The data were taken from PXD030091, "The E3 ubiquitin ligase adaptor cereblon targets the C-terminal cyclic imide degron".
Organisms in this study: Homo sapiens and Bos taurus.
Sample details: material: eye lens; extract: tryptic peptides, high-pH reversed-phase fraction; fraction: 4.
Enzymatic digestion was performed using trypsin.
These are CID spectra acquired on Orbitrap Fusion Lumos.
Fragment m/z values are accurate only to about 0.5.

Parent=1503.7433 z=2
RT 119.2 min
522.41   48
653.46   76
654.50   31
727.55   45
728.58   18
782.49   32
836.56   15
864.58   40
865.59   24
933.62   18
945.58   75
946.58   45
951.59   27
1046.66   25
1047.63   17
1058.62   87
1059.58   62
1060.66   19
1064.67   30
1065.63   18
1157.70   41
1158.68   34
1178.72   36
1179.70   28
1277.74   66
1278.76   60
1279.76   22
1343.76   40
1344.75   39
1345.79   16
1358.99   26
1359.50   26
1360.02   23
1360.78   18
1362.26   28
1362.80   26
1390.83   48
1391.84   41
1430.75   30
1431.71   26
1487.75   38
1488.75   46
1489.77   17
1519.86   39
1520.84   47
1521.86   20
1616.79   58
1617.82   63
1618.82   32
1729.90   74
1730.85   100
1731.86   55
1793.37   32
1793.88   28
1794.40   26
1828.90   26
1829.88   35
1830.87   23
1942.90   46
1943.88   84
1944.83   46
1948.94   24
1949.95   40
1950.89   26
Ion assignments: 1058.62: y8, 653.46: y5, 945.58: y7, 1729.90: y14, 1277.74: b11, 1617.82: y13 M+1, 1059.58: y8 M+1, 1278.76: b11 M+1, 1616.79: y13, 522.41: y4, 1390.83: b12, 1942.90: y16, 946.58: y7 M+1, 727.55: b6, 1391.84: b12 M+1, 1157.70: y9, 864.58: b7, 1343.76: y10, 1344.75: y10 M+1, 1519.86: b13, 1487.75: y12, 1178.72: b10, 1829.88: y15 M+1, 1158.68: y9 M+1, 782.49: y6, 654.50: y5 M+1, 1430.75: y11, 1064.67: b9, 1179.70: b10 M+1, 951.59: b8, 1431.71: y11 M+1, 1828.90: y15, 1046.66: b9-H2O, 865.59: b7 M+1, 728.58: b6 M+1, 1065.63: b9 M+1, 933.62: b8-H2O, 1047.63: b9-H2O M+1, 836.56: a7
Sequences that fit:
- FHLTEVHSLNVLEGSWVLYEMPSYR (near certain)
Molecular formula: C139H204N34O39S | Monoisotopic mass: 3005.4746 Da | Intensity explained: 65% | Protein match: Gamma-crystallin B (CRYGB, P02526) | Species: Bos taurus | Residues the ladder does not order: F1-V6, P22-R25